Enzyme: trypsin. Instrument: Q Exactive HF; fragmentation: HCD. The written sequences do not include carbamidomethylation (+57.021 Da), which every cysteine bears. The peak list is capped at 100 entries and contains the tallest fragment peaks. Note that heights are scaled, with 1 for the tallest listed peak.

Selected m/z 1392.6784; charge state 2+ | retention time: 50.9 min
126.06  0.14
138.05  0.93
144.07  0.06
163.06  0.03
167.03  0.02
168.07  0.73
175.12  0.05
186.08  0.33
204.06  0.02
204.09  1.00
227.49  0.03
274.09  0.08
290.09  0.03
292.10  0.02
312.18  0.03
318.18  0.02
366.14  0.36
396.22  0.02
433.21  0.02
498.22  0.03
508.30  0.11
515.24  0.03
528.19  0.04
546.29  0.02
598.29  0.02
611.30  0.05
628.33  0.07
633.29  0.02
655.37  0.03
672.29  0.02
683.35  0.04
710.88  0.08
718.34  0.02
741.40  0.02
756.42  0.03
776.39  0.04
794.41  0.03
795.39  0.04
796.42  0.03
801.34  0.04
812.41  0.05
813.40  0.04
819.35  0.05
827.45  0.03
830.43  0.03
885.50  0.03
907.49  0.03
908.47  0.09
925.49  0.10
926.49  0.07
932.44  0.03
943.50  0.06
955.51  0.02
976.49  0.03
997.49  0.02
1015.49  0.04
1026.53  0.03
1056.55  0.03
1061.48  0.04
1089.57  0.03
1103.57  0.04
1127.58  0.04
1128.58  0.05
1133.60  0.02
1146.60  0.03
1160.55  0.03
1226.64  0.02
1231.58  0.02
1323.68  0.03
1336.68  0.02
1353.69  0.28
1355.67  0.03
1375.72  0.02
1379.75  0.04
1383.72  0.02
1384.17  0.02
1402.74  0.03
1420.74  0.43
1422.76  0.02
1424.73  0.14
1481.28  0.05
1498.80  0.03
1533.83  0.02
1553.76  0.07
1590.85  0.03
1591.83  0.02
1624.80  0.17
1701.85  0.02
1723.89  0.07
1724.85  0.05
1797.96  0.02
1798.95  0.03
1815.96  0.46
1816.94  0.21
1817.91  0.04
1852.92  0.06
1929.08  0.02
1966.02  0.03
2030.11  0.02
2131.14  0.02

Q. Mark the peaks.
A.
175.12: y1+ +R
312.18: y2+ +H
508.30: y4+ +PV
655.37: y5+ +F
756.42: y6+ +T
827.45: y7+ +A
955.51: y8+ +Q
1056.55: y9+ +T
1127.58: y10+ +A
1353.69: y12+ +PE
1424.73: y13+ +A
1553.76: y14+ +E
1624.80: y15+ +A
1723.89: y16+ +V
1852.92: y17+ +E
1966.02: y18+ +L
672.29: b6+
819.35: b7+ +F
932.44: b8+ +L
1061.48: b9+ +E
1160.55: b10+ +V
1231.58: b11+ +A
1336.68: y12-NH3+
801.34: b7-H2O+
1384.17: parent-NH3++

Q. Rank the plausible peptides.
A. LEGEDQFLEVAEAPEATQATFPVHR
Conf.: 0.99
Other contenders: none

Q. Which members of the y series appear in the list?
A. y1, y2, y4, y5, y6, y7, y8, y9, y10, y12, y13, y14, y15, y16, y17 and y18.

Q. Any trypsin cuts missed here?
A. No missed sites.

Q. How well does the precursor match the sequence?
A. Expected m/z 1392.6774; deviation +0.7 ppm.